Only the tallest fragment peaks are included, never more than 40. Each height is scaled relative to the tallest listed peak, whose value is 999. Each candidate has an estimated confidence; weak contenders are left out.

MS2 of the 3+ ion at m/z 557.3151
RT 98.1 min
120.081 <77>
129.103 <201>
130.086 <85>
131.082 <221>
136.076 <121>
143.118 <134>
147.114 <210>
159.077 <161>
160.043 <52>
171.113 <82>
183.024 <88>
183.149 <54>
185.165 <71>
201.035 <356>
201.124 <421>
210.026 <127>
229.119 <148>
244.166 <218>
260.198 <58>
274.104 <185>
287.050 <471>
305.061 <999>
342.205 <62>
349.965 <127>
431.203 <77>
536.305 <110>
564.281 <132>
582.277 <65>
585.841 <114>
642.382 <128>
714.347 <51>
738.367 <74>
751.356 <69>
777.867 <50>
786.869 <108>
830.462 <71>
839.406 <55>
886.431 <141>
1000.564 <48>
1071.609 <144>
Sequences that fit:
1) SADILVAAVGRPEMIK (confidence 99%)
Molecular formula: C73H128N20O22S | Theoretical neutral mass: 1668.9233 Da | Neutral mass: 1668.923 Da
Assigned peaks: y1-H2O (129.103); y1-NH3 (130.086); a2 (131.082); y1 (147.114); b2 (159.077); y2 (260.198); b3 (274.104); internal DIL (342.205); y10 2+ (536.305); y11 2+ (585.841); y12 2+ (642.382); y7 (830.462); y9 (1000.564); y10 (1071.609)

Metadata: The peptides result from digestion with trypsin. The peptides were measured on Q Exactive.